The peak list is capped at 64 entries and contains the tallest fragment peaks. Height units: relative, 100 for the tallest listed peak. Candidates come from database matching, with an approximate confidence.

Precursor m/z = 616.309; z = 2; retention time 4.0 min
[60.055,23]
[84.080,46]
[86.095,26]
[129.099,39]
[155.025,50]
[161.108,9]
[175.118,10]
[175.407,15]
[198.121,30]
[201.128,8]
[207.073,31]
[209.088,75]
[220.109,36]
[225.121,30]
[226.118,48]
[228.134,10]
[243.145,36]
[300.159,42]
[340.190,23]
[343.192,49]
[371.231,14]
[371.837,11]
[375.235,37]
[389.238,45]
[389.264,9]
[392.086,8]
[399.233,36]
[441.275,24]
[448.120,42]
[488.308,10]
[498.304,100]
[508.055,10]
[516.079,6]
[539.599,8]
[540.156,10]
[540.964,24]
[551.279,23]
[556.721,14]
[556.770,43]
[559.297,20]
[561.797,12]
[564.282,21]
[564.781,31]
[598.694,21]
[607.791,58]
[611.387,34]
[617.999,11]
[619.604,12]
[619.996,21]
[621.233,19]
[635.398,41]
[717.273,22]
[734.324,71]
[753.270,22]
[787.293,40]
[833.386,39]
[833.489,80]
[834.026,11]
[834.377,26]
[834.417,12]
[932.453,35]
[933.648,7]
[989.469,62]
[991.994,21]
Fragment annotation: 84.080 is imm. K-NH3 | 86.095 is imm. L/I | 175.118 is y(1) | 226.118 is b(2)-NH3 | 228.134 is internal LGG | 243.145 is b(2) | 399.233 is b(4) | 498.304 is b(5) | 559.297 is y(11)^2+ | 607.791 is parent-NH3^2+ | 611.387 is b(6) | 621.233 is y(6) | 734.324 is y(7) | 833.386 is y(8) | 932.453 is y(9) | 989.469 is y(10)
First choice: NKGVVLGGC[Carbamidomethyl]GDR
Certainty: firm
PTMs: carbamidomethylation on C9
Backbone bonds with an ion: 7 of 11
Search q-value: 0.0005
From protein: 4-aminobutyrate aminotransferase, mitochondrial (ABAT, A0A5F5PIM6)
Precursor neutral mass: 1230.603 Da

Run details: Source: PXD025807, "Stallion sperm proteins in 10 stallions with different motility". Sampled organism(s): Equus caballus. Sample details: material: spermatozoa; method: reversed-phase UHPLC, positive ESI, Q-TOF, auto MS/MS, label-free. Peptides were generated by digestion with trypsin. The experiment used CID for fragmentation.